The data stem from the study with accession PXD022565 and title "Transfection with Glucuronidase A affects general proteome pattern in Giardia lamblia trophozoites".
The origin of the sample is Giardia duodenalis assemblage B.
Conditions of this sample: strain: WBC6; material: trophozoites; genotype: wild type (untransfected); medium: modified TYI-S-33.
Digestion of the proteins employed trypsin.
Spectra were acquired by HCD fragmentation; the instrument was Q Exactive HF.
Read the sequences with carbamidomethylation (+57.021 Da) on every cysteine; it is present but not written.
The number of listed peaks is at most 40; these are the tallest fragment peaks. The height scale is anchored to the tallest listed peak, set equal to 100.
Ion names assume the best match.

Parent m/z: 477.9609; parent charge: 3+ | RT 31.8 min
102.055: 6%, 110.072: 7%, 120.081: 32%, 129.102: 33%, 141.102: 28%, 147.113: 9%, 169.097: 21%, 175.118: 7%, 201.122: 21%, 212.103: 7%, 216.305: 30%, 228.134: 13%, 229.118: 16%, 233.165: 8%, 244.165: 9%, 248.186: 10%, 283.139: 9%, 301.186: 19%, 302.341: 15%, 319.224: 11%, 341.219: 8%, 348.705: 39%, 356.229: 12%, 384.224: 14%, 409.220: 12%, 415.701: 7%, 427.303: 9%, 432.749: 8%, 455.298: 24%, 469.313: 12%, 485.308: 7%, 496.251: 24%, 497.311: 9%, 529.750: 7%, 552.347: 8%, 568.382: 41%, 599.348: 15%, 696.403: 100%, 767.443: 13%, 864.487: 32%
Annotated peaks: 147.113 [y_1]; 244.165 [y_2]; 301.186 [y_3]; 485.308 [y_5]; 599.348 [y_6]; 696.403 [y_7]; 348.705 [y_7^2]; 767.443 [y_8]; 384.224 [y_8^2]; 864.487 [y_9]; 432.749 [y_9^2]; 455.298 [b_5]; 568.382 [b_6]; 129.102 [y_1-H2O]; 427.303 [a_5]; 141.102 [PA-CO internal]; 169.097 [PA internal]; 212.103 [PN internal]; 228.134 [GGI internal]; 283.139 [APN internal]; 341.219 [GGII internal]; 356.229 [KGGI internal]
Sequence: VKGGIIPAPNALGPK - confident
Modifications: none; Chemical formula: C66H114N18O17; Monoisotopic mass: 1430.8609 Da; Precursor error: -0.0 ppm; Explained intensity: 66%; Bond coverage: 9 of 14; Species: Giardia duodenalis